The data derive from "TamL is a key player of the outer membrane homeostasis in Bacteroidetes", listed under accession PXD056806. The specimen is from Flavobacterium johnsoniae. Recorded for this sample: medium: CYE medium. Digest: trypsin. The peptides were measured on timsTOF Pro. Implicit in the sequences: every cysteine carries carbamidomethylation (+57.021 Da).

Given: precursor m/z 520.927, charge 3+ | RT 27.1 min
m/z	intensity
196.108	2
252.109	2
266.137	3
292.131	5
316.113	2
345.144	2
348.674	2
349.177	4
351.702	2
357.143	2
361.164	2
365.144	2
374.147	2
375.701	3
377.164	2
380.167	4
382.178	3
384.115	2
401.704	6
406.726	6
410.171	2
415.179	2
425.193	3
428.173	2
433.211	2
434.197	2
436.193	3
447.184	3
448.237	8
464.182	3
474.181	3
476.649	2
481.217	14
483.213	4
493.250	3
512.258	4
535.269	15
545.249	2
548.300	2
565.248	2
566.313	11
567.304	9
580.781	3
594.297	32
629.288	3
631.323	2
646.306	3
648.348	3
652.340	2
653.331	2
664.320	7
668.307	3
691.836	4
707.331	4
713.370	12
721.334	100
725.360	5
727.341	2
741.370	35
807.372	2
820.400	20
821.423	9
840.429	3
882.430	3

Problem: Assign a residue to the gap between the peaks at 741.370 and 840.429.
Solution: The gap is 99.059, which matches valine (V), residue mass 99.068.

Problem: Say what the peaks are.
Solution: y4 at 448.237, y5 +S at 535.269, y6 +E at 664.320, y7 +G at 721.334, y8 +V at 820.400, b4 at 481.217, b5 +L at 594.297, b6 +F at 741.370, b7 +V at 840.429, y6-18 at 646.306, y8-18^2 at 401.704, b4-17 at 464.182, a6 at 713.370, int HN at 252.109, int QHN at 380.167, int QHNL at 493.250, int HNLF at 512.258

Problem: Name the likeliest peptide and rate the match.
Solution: TQHNLFVGESTAEK [almost certain, 99%]

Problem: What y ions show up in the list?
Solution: y4, y5, y6, y7 and y8.

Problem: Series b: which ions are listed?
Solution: b4, b5, b6 and b7.

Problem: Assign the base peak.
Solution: That's y7 at m/z 721.334, in other words the last 7 residues (GESTAEK), charge 1+.